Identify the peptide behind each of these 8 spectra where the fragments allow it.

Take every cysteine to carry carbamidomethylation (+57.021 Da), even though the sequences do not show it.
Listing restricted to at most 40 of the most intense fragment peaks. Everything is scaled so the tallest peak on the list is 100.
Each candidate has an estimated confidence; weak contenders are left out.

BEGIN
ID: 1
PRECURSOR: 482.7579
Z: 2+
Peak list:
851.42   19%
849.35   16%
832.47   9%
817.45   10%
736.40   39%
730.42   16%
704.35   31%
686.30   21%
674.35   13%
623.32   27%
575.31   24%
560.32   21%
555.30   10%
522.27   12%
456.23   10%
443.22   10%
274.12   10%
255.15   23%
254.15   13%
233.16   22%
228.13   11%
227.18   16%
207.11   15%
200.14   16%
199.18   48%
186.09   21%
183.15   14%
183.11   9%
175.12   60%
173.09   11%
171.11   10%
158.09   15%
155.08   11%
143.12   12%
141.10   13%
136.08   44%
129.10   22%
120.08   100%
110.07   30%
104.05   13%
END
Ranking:
1. IFESE[Methyl]IGR - very likely
PTMs: methylation on E5
Intensity explained: 32%
Bond coverage: 4 of 7
Neutral mass: 963.501 Da
Order taken from the database: S4-G7
Assigned peaks: 175.12 [y_1], 575.31 [y_5], 704.35 [y_6], 851.42 [y_7], 158.09 [y_1-NH3], 233.16 [a_2], 120.08 [imm(F)]

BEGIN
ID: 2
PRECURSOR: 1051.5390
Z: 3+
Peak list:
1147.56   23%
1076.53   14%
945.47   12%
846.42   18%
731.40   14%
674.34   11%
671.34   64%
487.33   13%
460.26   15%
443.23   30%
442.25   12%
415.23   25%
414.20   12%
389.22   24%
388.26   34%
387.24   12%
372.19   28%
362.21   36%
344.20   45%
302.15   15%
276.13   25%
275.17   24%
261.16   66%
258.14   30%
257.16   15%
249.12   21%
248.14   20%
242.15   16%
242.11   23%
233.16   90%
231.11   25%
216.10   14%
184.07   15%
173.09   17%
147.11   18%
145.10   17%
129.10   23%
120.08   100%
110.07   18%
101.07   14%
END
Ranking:
1. LFTASTAISQFDVAHSTLLAMVDDEVLQK as its M+2 isotope - very likely
PTMs: none
Intensity explained: 76%
Bond coverage: 11 of 28
Neutral mass: 3151.595 Da (M+2 peak)
Order taken from the database: L1-F2, A4-L19, D24-E25
Assigned peaks: 147.11 [y_1], 275.17 [y_2], 388.26 [y_3], 487.33 [y_4], 731.40 [y_6], 846.42 [y_7], 945.47 [y_8], 1076.53 [y_9], 1147.56 [y_10], 261.16 [b_2], 362.21 [b_3], 129.10 [y_1-H2O], 257.16 [y_2-H2O], 258.14 [y_2-NH3], 344.20 [b_3-H2O], 415.23 [b_4-H2O], 674.34 [b_7-H2O], 233.16 [a_2], 145.10 [internal TA-CO], 173.09 [internal TA], 216.10 [internal SQ], 231.11 [internal FT-H2O], 242.15 [internal LQ], 248.14 [internal QF-CO], 249.12 [internal FT], 276.13 [internal QF], 101.07 [imm(Q)], 110.07 [imm(H)], 120.08 [imm(F)]

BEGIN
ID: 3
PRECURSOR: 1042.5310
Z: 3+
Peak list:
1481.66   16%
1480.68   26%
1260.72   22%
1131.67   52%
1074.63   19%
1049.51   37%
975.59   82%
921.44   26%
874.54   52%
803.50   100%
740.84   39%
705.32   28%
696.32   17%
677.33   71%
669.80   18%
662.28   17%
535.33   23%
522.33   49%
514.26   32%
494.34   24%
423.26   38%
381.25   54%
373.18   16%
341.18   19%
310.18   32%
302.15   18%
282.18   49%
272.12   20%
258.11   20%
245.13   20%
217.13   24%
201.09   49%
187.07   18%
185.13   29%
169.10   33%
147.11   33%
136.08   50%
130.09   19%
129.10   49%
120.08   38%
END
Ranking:
1. LRDEYPFGASSDAALAEAEGVTAPAIVLYK as its M+1 isotope - near certain
PTMs: none
Intensity explained: 95%
Bond coverage: 16 of 29
Neutral mass: 3124.571 Da (M+1 peak)
Order taken from the database: L1-E4, P6-F7, G8-A9, S10-D12, L15-A18, G20-V21, P24-I26
Assigned peaks: 147.11 [y_1], 310.18 [y_2], 423.26 [y_3], 522.33 [y_4], 803.50 [y_7], 874.54 [y_8], 975.59 [y_9], 1131.67 [y_11], 1260.72 [y_12], 514.26 [b_4], 677.33 [b_5], 921.44 [b_7], 1049.51 [b_9], 669.80 [b_12^2], 705.32 [b_13^2], 1480.68 [b_14], 740.84 [b_14^2], 129.10 [y_1-H2O], 130.09 [y_1-NH3], 696.32 [b_13-H2O^2], 169.10 [internal AP], 185.13 [internal AL], 187.07 [internal DA], 201.09 [internal AE], 217.13 [internal PF-CO], 245.13 [internal PF], 258.11 [internal DAA], 272.12 [internal AEA], 282.18 [internal PAI], 302.15 [internal PFG], 341.18 [internal TAPA], 373.18 [internal PFGA], 381.25 [internal PAIV], 494.34 [internal PAIVL], 120.08 [imm(F)], 136.08 [imm(Y)]

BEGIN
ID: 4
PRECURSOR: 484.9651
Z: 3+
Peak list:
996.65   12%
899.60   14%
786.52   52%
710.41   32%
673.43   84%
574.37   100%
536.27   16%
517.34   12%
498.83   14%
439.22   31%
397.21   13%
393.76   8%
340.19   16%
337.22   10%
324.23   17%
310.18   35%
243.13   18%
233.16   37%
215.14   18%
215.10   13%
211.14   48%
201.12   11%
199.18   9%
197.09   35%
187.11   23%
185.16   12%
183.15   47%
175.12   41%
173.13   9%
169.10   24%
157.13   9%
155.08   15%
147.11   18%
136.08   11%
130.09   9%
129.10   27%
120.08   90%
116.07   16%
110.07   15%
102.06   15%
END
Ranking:
1. E[Methyl]ALEPLLVGTLKR - very likely
PTMs: methylation on E1
Intensity explained: 67%
Bond coverage: 8 of 12
Neutral mass: 1451.873 Da
Order taken from the database: E1-A2, L3-E4, T10-K12
Assigned peaks: 175.12 [y_1], 517.34 [y_4], 574.37 [y_5], 673.43 [y_6], 337.22 [y_6^2], 786.52 [y_7], 393.76 [y_7^2], 899.60 [y_8], 996.65 [y_9], 498.83 [y_9^2], 215.10 [b_2], 197.09 [b_2-H2O], 310.18 [b_3-H2O], 439.22 [b_4-H2O], 536.27 [b_5-H2O], 116.07 [a_1], 187.11 [a_2], 183.15 [internal PL-CO], 211.14 [internal PL], 215.14 [internal TL], 243.13 [internal LE], 324.23 [internal PLL], 340.19 [internal LEP], 102.06 [imm(E)]

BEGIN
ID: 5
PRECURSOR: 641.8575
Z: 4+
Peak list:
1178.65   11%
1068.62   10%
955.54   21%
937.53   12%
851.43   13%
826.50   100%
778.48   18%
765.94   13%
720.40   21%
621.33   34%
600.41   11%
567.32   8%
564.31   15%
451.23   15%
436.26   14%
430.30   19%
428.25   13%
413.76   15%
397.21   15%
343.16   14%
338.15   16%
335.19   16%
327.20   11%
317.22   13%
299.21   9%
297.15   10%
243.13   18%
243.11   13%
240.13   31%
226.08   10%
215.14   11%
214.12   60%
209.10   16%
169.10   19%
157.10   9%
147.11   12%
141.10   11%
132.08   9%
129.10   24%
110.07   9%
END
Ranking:
1. AHELIGVNQAPAALTLLHEHITSK as its M+1 isotope - very likely
PTMs: none
Intensity explained: 37%
Bond coverage: 11 of 23
Neutral mass: 2563.401 Da (M+1 peak)
Order taken from the database: A1-H2, N8-A10, P11-L14, T15-L17, H18-I21, T22-S23
Assigned peaks: 147.11 [y_1], 335.19 [y_3], 851.43 [y_7], 1178.65 [y_10], 765.94 [y_14^2], 209.10 [b_2], 338.15 [b_3], 451.23 [b_4], 564.31 [b_5], 621.33 [b_6], 720.40 [b_7], 129.10 [y_1-H2O], 567.32 [y_5-H2O], 240.13 [internal APA], 297.15 [internal QAP], 110.07 [imm(H)]

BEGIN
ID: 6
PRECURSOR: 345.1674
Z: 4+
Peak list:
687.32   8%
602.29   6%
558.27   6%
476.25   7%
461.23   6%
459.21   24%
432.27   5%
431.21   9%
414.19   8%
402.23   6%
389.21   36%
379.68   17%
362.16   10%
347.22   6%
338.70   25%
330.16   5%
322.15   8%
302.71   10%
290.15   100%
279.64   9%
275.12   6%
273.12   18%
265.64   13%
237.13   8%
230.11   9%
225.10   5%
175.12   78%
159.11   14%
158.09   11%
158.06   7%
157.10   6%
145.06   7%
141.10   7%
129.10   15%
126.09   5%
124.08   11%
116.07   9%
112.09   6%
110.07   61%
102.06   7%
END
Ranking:
1. PSHHVEASGSVDR - near certain
PTMs: none
Intensity explained: 78%
Bond coverage: 9 of 12
Neutral mass: 1376.640 Da
Order taken from the database: P1-H3, S8-G9
Assigned peaks: 175.12 [y_1], 290.15 [y_2], 389.21 [y_3], 476.25 [y_4], 322.15 [b_3], 459.21 [b_4], 230.11 [b_4^2], 558.27 [b_5], 279.64 [b_5^2], 687.32 [b_6], 379.68 [b_7^2], 158.09 [y_1-NH3], 273.12 [y_2-NH3], 602.29 [y_6-H2O], 414.19 [b_8-H2O^2], 157.10 [a_2], 431.21 [a_4], 145.06 [internal SG], 225.10 [internal SH], 237.13 [internal HV], 275.12 [internal HH], 362.16 [internal SHH], 461.23 [internal SHHV], 102.06 [imm(E)], 110.07 [imm(H)], 112.09 [imm(R-NH3)]

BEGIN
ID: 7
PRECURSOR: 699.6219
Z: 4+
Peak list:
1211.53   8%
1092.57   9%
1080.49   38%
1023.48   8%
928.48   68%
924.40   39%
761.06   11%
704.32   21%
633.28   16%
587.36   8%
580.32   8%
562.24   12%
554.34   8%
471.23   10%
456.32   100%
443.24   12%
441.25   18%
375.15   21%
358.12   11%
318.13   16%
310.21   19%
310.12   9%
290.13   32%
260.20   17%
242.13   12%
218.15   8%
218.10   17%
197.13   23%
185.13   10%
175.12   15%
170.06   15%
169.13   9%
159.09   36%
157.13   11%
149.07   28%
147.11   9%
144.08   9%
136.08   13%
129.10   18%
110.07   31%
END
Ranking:
1. AIESIPPAEINTRPYPIQHSPPNPR as its M+1 isotope - toss-up
Neutral mass: 2794.458 Da (M+1 peak)
Assigned peaks: 175.12 [y_1], 580.32 [y_5], 1092.57 [y_19^2], 761.06 [y_20^3], 185.13 [b_2], 157.13 [a_2], 110.07 [imm(H)], 136.08 [imm(Y)]

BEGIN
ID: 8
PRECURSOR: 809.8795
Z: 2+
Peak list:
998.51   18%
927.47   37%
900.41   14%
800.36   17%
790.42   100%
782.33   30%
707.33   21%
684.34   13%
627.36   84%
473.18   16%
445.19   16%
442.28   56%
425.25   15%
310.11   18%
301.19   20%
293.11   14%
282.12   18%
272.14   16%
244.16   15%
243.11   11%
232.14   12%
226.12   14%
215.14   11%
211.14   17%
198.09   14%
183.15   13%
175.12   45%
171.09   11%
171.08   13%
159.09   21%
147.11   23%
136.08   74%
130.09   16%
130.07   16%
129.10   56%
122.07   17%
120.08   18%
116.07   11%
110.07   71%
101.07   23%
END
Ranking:
1. QSSNTSLTDFNTFR as its M+1 isotope - toss-up
Neutral mass: 1617.744 Da (M+1 peak)
Assigned peaks: 175.12 [y_1], 684.34 [y_5], 900.41 [y_7], 198.09 [b_2-H2O], 101.07 [a_1], 800.36 [p-H2O^2], 120.08 [imm(F)]

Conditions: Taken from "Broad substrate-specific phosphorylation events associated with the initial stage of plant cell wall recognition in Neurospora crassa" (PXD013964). Sample species: Neurospora crassa. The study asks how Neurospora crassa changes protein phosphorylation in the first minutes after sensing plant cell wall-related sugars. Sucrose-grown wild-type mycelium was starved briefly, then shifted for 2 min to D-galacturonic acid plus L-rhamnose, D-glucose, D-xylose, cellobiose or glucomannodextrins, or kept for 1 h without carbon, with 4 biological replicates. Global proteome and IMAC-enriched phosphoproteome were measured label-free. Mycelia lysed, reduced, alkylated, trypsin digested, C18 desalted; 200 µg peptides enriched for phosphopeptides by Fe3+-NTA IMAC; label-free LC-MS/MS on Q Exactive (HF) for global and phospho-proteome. Digest: trypsin.